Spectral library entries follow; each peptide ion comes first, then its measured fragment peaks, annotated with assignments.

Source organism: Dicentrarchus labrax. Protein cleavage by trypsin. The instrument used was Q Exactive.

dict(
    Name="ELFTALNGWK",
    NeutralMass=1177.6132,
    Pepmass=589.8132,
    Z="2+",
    mz=[84.045,84.081,86.097,87.056,89.416,101.071,101.221,102.055,104.053,106.998,110.072,120.081,121.030,121.248,129.066,129.102,130.065,130.086,130.390,131.118,132.081,133.043,136.076,138.066,138.508,139.992,141.066,145.097,147.113,159.092,159.175,162.311,169.133,170.060,171.112,173.128,175.119,176.107,177.102,180.227,184.826,185.092,185.129,185.165,186.124,189.087,197.128,199.180,201.123,204.134,215.139,221.128,223.155,225.123,228.135,231.113,233.165,243.134,249.123,251.151,254.940,257.294,261.159,284.160,311.135,326.183,333.192,343.209,372.191,374.317,390.174,390.213,410.198,432.643,446.696,455.229,482.644,487.231,498.269,504.256,514.275,515.874,526.267,528.323,603.306,617.339,643.350,660.405,688.376,701.358,771.416,789.425,881.436,882.427,936.497],
    intensity=[111,196,677,48,22,74,20,76,70,22,140,999,20,27,48,187,66,51,19,23,32,30,178,21,20,21,29,28,132,254,22,19,30,30,25,51,99,43,32,19,27,30,23,41,31,36,172,28,51,28,505,224,22,66,24,51,69,130,136,24,21,22,29,35,32,27,47,61,53,23,23,106,26,24,24,101,29,37,27,127,23,23,33,42,33,116,24,58,233,32,33,208,32,28,108],
    ion=["E-H2O immonium","K-NH3 immonium","L/I immonium","N immonium","","","","a1+","","","","F immonium","","","","y1-H2O+","","y1-NH3+","","","","","","","","","","","y1+","W immonium","","","","","","","","","","","","","internal AL","","","","","","","","a2+","internal FT-CO","","b2-H2O+","internal LN","internal FT-H2O","internal LF-CO","b2+","internal FT","","","","internal LF","","","","y2+","","b3-H2O+","","","y3+","","","","","","y4-NH3+","","y4+","","","","","","y5+","","","y6+","","","","","","y8+"]
)
ID confidence: confident, 99%

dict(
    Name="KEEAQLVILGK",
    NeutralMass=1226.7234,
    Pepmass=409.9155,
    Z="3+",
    mz=[86.097,101.071,101.108,102.055,110.072,111.069,112.087,120.081,126.128,129.066,129.102,130.050,130.065,130.086,136.076,138.066,141.102,143.118,147.113,158.092,169.133,171.113,173.129,175.087,175.119,183.149,185.165,186.124,187.108,187.144,195.113,197.128,199.180,200.103,201.123,204.134,211.144,212.118,212.139,213.160,215.139,227.176,240.134,244.165,257.139,258.144,260.197,284.196,285.134,293.645,294.181,311.135,317.218,326.243,328.194,329.145,345.224,346.228,351.166,353.721,369.176,371.228,387.187,395.264,422.204,430.302,440.213,458.224,475.251,496.300,497.281,498.221,515.280,525.277,529.220,529.371,531.304,532.306,533.237,550.272,551.244,568.271,569.255,586.283,589.354,594.372,609.382,642.455,654.344,663.349,666.404,671.373,678.370,679.375,679.460,680.377,682.336,699.366,707.455,798.435],
    intensity=[999,88,31,24,614,18,16,95,17,45,219,14,17,83,96,26,24,39,148,27,20,18,47,20,95,45,119,89,28,15,33,28,86,24,29,431,37,21,23,101,14,43,43,14,103,113,25,19,73,18,17,16,363,32,26,23,27,27,38,29,33,22,48,14,18,313,28,92,181,47,30,27,17,55,15,122,76,159,17,17,23,28,86,162,20,78,24,50,28,14,15,33,26,147,76,189,42,110,90,16],
    ion=["L/I immonium","Q immonium","a1+","E immonium","","","","","","","y1-H2O+","","","y1-NH3+","","","","internal LG-CO","y1+","","","internal LG","","","","","internal LV-CO","y2-H2O+","y2-NH3+","","","","internal IL-CO","internal AQ","","y2+","","","","internal LV","","internal IL","b2-H2O+","","","b2+","","internal ILG","b5-NH3++","b5++","","internal EAQ-H2O","y3+","internal LVI","","internal EAQ","","","","","b3-H2O+","","b3+","","","y4+","b4-H2O+","b4+","","","","","","","","y5+","","b10-H2O++","","","","b5-H2O+","b5-NH3+","b5+","","","","y6+","","","","a6+","","","","","b6-NH3+","b6+","","b7+"]
)
ID confidence: confident, 99%

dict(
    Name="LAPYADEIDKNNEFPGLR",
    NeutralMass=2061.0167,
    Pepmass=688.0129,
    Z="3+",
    mz=[147.113,155.081,157.134,169.097,175.119,183.149,185.128,185.165,187.071,187.144,200.139,207.113,211.144,215.139,217.082,221.642,226.118,229.094,233.128,235.108,237.134,244.129,245.077,246.181,261.123,268.165,282.181,316.114,332.160,341.109,345.224,350.134,358.136,358.160,401.204,425.251,429.198,442.277,447.187,479.177,537.789,544.225,548.236,558.219,564.266,571.335,572.321,576.229,580.765,584.230,589.346,595.302,620.964,626.639,636.772,651.843,661.318,700.378,707.288,707.358,707.860,716.365,718.388,748.324,765.365,768.355,773.878,800.390,800.884,804.340,809.396,815.401,821.370,821.919,832.430,881.922,882.418,890.927,900.405,904.363,929.449,932.425,939.454,946.473,962.402,974.972,1029.447,1045.560,1057.542,1074.568,1172.572,1176.514,1189.596,1249.645,1302.681,1414.697,1431.727,1436.628,1546.754,1617.794],
    intensity=[30,32,349,42,194,21,182,22,75,47,19,54,22,87,21,40,91,21,974,52,28,59,111,20,443,30,19,150,214,20,81,81,25,34,20,142,31,999,214,55,102,37,48,30,25,19,26,154,20,21,567,67,52,93,24,59,36,32,23,47,57,125,190,30,58,24,151,29,130,145,456,43,34,21,331,31,73,334,24,52,61,39,195,474,25,37,33,33,24,245,58,36,376,37,91,24,44,25,42,31],
    ion=["","internal PG","a2+","internal AP","y1+","","b2+","","internal AD","","","internal YA-CO","","","internal DE-CO","y4++","","internal NN","internal PY-CO","internal YA","","internal DK","internal DE","","internal PY","internal PGL","b3+","internal ADE","internal APY","","y3+","internal YAD","internal NNE","internal DEI","","y4-NH3+","internal ADEI","y4+","internal PYAD","internal YADE","y9++","","","","","","y5-NH3+","internal PYADE","","","y5+","y10++","","y16+++","","y11++","","y6-H2O+","","y12-H2O++","y12-H2O++ 13C","y12++","y6+","","y13-NH3++","","y13++","y14-H2O++","y14-NH3++","","y14++","y7-NH3+","","","y7+","y15-H2O++","y15-NH3++","y15++","","","y8-NH3+","","y16++","y8+","","y17++","","","y9-NH3+","y9+","y10-NH3+","","y10+","","y11+","y12-NH3+","y12+","","y13+","y14+"]
)
ID confidence: confident, 99%

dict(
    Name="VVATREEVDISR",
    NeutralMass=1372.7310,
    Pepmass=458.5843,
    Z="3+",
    mz=[101.071,102.055,110.072,112.087,115.083,115.087,120.081,124.039,129.066,129.102,130.050,130.086,136.076,141.066,141.102,143.082,143.118,145.097,147.113,155.081,158.092,169.097,171.113,171.149,173.092,173.128,175.119,185.128,187.144,192.136,197.129,199.144,201.087,214.118,215.139,241.129,243.134,245.124,248.160,262.150,272.123,297.345,300.154,304.161,304.934,329.194,371.193,371.239,373.173,375.235,395.214,402.270,420.208,429.715,456.330,472.252,482.771,484.324,490.263,496.264,499.128,514.767,520.235,535.234,552.785,555.361,560.258,567.298,579.298,587.275,588.304,599.332,631.293,631.338,632.300,637.839,648.318,672.402,673.324,681.341,686.343,706.298,718.370,719.355,734.675,745.338,765.221,794.426,801.373,818.421,833.398,847.412,851.447,858.424,900.437,915.442,944.462,964.524,1001.483,1181.175],
    intensity=[30,101,125,58,45,476,44,29,30,101,27,69,80,26,32,433,197,29,60,50,65,56,43,955,130,58,243,39,46,29,36,231,209,68,134,28,43,57,81,52,57,27,27,97,26,43,26,55,52,309,44,36,77,36,32,28,38,101,70,47,27,40,75,83,50,41,31,48,64,31,999,50,35,37,39,284,66,61,26,222,29,34,44,387,28,155,27,35,226,37,27,94,135,39,92,95,30,41,39,27],
    ion=["","E immonium","","R-NH3 immonium","","","","","","","","","","","","","","","","","y1-NH3+","","","a2+","","","y1+","","","","","b2+","","","","","","y2-NH3+","","y2+","","","","","","internal ATR","","","","y3+","","","","","","y4-H2O+","","","y4+","","","","","","y9++","","","","y10-H2O++","","y10++","","","","","y11++","","","","","","","y6+","","","","","","","","","y7+","","","","","","","",""]
)
ID confidence: confident, 99%